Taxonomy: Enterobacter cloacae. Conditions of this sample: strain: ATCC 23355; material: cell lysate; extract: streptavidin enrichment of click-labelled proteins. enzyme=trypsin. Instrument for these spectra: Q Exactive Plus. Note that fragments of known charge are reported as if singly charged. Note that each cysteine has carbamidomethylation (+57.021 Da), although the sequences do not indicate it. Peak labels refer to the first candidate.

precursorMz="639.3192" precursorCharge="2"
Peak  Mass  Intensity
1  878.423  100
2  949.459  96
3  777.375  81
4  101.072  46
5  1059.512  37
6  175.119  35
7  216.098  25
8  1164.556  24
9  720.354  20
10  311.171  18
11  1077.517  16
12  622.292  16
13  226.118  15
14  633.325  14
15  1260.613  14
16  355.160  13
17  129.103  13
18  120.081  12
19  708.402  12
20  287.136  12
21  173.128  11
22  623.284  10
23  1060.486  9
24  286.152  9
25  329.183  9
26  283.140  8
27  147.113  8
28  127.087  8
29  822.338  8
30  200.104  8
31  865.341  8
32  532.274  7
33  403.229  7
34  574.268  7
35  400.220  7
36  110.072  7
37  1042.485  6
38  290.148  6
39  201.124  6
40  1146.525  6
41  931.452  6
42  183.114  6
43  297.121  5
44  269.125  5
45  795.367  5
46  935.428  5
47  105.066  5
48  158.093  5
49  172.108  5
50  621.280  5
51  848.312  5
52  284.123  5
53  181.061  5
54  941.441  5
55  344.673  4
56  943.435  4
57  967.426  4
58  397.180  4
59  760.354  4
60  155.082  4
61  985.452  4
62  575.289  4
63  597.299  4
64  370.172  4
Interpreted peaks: 101.072 is Imm-Q | 158.093 is y1-NH3 | 172.108 is int QA-CO | 173.128 is a2 | 175.119 is y1 | 183.114 is b2-H2O | 200.104 is int QA | 201.124 is b2 | 216.098 is int SQ | 269.125 is int SQA-H2O | 287.136 is int SQA | 290.148 is y2 | 311.171 is b3-H2O | 329.183 is b3 | 400.220 is b4 | 403.229 is y3 | 532.274 is y4 | 574.268 is y11-NH3^2+ | 633.325 is y5 | 720.354 is y6 | 760.354 is y7-NH3 | 777.375 is y7 | 878.423 is y8 | 931.452 is y9-H2O | 949.459 is y9 | 1059.512 is y10-H2O | 1060.486 is y10-NH3 | 1077.517 is y10 | 1164.556 is y11
Sequence: ISQATGSTEIDR [firm, 99%]
Modifications: none | Molecular formula: C51H88N16O22 | Calculated mass: 1276.6259 Da | Precursor mass error: -1.6 ppm | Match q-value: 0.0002 | Precursor neutral mass: 1276.624 Da | Residues the ladder does not order: none